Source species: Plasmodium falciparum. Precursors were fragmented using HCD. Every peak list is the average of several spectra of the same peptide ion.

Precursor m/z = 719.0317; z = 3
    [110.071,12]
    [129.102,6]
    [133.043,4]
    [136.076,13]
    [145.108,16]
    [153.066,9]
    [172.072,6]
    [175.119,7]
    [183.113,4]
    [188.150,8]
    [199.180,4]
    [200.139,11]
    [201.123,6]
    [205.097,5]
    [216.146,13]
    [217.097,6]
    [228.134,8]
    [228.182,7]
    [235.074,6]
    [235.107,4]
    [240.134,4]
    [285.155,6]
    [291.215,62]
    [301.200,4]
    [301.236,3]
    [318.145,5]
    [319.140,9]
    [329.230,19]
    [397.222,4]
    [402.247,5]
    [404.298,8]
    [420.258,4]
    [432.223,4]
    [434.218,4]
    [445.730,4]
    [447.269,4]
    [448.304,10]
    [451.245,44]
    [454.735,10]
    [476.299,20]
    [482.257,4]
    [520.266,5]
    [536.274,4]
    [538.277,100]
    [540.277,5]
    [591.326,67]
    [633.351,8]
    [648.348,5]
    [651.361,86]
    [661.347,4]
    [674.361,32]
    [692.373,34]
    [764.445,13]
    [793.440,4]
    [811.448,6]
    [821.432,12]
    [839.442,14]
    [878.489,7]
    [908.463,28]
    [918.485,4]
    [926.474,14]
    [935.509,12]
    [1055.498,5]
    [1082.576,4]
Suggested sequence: [+144.1021]-ALFDTFSM[+15.9949]FGNILSC[+57.0215]K[+144.1021]
Confidence in the match: high, 99%
Share of listed intensity explained: 84%; Order taken from the database: none
Peaks accounted for:
291.22,y1
451.25,y2
538.28,y3
651.36,y4
764.45,y5
878.49,y6
935.51,y7
1082.58,y8
216.15,b1
329.23,b2
476.30,b3
591.33,b4
692.37,b5
839.44,b6
926.47,b7
434.22,y2-NH3
520.27,y3-H2O
633.35,y4-H2O
918.49,y7-NH3
674.36,b5-H2O
821.43,b6-H2O
908.46,b7-H2O
1055.50,b8-H2O
188.15,a1
301.24,a2
448.30,a3
811.45,a6
172.07,int(GN)
183.11,int(LS-H2O)
200.14,int(NI-CO)
201.12,int(LS)
205.10,int(FG)
217.10,int(FS-H2O)
228.13,int(NI)
235.07,int(SM[+15.9949])
235.11,int(FS)
285.16,int(GNI)
319.14,int(FGN)
432.22,int(FGNI)
133.04,Imm-C(cam)
145.11,tag ion